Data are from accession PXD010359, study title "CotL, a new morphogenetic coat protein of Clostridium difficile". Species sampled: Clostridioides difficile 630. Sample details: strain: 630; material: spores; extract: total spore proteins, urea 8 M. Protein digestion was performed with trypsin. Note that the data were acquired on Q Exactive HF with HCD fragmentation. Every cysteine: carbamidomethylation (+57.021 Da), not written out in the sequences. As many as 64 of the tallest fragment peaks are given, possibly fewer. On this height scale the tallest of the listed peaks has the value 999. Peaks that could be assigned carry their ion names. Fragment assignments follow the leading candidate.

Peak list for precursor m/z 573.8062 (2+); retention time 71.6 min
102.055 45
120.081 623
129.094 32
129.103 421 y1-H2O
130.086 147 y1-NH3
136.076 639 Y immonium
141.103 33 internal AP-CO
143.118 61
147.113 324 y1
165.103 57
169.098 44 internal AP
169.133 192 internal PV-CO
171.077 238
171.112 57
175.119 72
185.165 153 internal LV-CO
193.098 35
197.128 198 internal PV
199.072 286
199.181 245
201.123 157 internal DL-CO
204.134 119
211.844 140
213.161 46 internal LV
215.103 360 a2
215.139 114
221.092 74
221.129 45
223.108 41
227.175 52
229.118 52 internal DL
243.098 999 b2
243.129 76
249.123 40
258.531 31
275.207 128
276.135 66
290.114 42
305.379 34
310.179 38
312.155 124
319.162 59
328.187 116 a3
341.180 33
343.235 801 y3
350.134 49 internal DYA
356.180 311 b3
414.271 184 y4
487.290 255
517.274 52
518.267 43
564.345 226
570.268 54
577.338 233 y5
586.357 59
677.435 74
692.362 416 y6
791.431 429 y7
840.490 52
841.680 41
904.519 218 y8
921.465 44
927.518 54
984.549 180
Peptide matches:
- (+26.02)-TDLVDYAPVK (0.80)
- none of these (0.20)
Precursor neutral mass: 1145.598 Da